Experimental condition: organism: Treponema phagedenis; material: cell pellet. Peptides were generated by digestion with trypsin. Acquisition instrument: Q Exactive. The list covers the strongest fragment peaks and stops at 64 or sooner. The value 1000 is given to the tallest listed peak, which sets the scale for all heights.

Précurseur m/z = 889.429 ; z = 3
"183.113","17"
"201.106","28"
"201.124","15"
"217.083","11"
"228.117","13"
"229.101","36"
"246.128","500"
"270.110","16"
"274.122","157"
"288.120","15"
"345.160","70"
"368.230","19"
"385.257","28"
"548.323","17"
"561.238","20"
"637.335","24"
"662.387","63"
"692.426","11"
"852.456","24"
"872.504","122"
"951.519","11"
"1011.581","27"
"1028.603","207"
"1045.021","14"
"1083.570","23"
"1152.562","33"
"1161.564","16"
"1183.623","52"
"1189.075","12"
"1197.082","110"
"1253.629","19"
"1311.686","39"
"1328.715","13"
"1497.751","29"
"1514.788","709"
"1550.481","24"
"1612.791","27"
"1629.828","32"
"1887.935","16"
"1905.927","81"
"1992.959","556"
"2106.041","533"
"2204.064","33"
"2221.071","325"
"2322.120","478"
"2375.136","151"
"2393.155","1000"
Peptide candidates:
1. C(+57.02)IATDISEFDWQGDRPLNYPLR | 0.99
Mods: carbamidomethylation on C1
Formula: C118H176N32O37S
Matched intensity: 94%
Cleavages seen: 14 of 21
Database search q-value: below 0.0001
Observed mass: 2665.265 Da
Marked peaks: 385.257 (y3+); 548.323 (y4+); 872.504 (y7+); 1028.603 (y8+); 1328.715 (y11+); 1514.788 (y12+); 1629.828 (y13+); 1905.927 (y15+); 1992.959 (y16+); 2106.041 (y17+); 2221.071 (y18+); 2322.120 (y19+); 1161.564 (y19++); 2393.155 (y20+); 1197.082 (y20++); 1253.629 (y21++); 274.122 (b2+); 345.160 (b3+); 561.238 (b5+); 368.230 (y3-NH3+); 1011.581 (y8-NH3+); 1183.623 (y10-NH3+); 1311.686 (y11-NH3+); 1497.751 (y12-NH3+); 1612.791 (y13-NH3+); 1045.021 (y17-NH3++); 2204.064 (y18-NH3+); 1152.562 (y19-H2O++); 2375.136 (y20-H2O+); 246.128 (a2+); 217.083 (int(TD)); 270.110 (int(ATD-H2O)); 288.120 (int(ATD))
Apparently also in the isolation window: SIAEHVPIWDSEVC(+57.02)IQC(+57.02)GQC(+57.02)VMVC(+57.02)PHAVIR, charge 4, m/z 888.42; its peaks: 201.124 (b2+); 637.335 (b6+); 692.426 (y6+); 852.456 (y7+); 951.519 (y8+)